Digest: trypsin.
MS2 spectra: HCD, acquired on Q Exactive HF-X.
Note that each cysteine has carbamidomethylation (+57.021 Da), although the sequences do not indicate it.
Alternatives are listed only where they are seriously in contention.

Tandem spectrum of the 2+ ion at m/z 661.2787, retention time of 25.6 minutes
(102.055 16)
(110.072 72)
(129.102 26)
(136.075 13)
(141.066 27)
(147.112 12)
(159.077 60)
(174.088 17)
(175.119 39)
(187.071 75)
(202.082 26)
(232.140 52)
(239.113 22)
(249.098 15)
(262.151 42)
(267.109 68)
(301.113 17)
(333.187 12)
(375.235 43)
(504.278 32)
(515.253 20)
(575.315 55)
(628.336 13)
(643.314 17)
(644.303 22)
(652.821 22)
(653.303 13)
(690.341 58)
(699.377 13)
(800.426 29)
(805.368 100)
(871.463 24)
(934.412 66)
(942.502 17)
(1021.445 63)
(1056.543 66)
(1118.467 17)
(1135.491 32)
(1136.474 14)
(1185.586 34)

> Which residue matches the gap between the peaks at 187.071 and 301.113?
Taking the difference yields 114.042, in agreement with asparagine (N), residue mass 114.043.

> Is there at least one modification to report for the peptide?
Nope.

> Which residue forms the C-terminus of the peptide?
Arginine [R].

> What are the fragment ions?
175.119 [y1 +R], 262.151 [y2 +S], 375.235 [y3 +L], 504.278 [y4 +E], 575.315 [y5 +A], 690.341 [y6 +D], 805.368 [y7 +D], 934.412 [y8 +E], 1021.445 [y9 +S], 1135.491 [y10 +N], 187.071 [b2 +GE], 301.113 [b3 +N], 1118.467 [y10-NH3], 159.077 [a2], 174.088 [NS-CO internal], 202.082 [NS internal], 102.055 [imm E]

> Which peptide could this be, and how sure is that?
GENSEDDAELSR
Match probability: 99%